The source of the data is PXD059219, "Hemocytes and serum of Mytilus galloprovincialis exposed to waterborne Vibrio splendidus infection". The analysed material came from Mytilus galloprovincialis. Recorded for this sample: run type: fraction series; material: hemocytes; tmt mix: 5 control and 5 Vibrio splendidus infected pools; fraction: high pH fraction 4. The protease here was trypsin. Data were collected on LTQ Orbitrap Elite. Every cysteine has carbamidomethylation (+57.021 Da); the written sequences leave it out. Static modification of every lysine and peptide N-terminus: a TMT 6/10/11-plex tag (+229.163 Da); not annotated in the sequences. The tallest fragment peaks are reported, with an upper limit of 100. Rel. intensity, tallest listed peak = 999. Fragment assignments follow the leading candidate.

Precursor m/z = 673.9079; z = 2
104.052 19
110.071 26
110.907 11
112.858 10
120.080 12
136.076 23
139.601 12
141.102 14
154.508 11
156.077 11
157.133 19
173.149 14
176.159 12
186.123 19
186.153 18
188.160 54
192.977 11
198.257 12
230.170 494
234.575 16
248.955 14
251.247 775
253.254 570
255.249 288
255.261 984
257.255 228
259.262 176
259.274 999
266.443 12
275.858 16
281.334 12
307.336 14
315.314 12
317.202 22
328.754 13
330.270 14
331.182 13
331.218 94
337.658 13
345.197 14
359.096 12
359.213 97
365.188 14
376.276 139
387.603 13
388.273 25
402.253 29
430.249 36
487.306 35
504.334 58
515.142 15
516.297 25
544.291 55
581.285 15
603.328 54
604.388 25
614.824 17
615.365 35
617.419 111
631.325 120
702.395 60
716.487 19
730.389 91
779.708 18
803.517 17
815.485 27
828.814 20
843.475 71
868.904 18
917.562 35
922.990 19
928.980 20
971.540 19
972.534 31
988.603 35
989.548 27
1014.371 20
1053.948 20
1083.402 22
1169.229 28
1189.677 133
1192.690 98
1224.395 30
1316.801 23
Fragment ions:
- 230.170: whole tag
- 376.276: y1
- 631.325: b4
- 617.419: y3
- 359.213: b1
- 331.218: a1
- 730.389: b5
- 843.475: b6
- 702.395: a5
- 504.334: y2
- 544.291: b3
- 603.328: a4
- 430.249: b2
- 988.603: y7
- 487.306: y2-NH3
- 917.562: y6
- 402.253: a2
- 815.485: a6
- 516.297: a3
- 971.540: b7
- 716.487: y4
- 803.517: y5
First choice: EANSVLQK (near certain)
Monoisotopic mass: 1345.7971 Da | Precursor mass error: +3.1 ppm | Explained intensity: 25% | Organism: Mytilus galloprovincialis | Measured neutral mass: 1345.801 Da